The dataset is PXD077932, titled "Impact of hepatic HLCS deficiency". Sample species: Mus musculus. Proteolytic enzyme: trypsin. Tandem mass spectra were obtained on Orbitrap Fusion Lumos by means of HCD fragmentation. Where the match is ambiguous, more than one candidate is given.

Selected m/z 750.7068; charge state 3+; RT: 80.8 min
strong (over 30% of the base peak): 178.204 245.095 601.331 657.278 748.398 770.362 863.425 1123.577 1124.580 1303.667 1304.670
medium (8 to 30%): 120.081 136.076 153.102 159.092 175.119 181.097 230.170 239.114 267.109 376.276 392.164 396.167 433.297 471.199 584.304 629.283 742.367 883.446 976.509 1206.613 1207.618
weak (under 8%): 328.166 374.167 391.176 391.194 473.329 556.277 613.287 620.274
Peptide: HEFGWIIPM[+15.9949]FLDFPLSER (high, 95%)
Modified residues: oxidation on M9
Theoretical neutral mass: 2249.0979 Da
Precursor error: +0.3 ppm
Share of listed intensity explained: 83%
Bond coverage: 12 of 17
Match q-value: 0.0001
Measured neutral mass: 2249.099 Da
Order not fixed by the main ion series: H1-E2, F3-G4, P8-M9, P14-L15, S16-E17
Explained peaks: 175.119 (y1), 391.194 (y3), 601.331 (y5), 748.398 (y6), 863.425 (y7), 976.509 (y8), 1123.577 (y9), 267.109 (b2), 471.199 (b4), 657.278 (b5), 770.362 (b6), 883.446 (b7), 374.167 (y3-NH3), 584.304 (y5-NH3), 1206.613 (y10-CH4SO), 1303.667 (y11-CH4SO), 396.167 (b3-H2O), 239.114 (a2), 629.283 (a5), 742.367 (a6), 245.095 (PM[+15.9949] internal), 391.176 (FGW internal), 392.164 (PM[+15.9949]F internal), 620.274 (PM[+15.9949]FLD internal), 120.081 (imm. F), 159.092 (imm. W), 1124.580 (y9 iso1), 1207.618 (y10-CH4SO iso1), 1304.670 (y11-CH4SO iso1)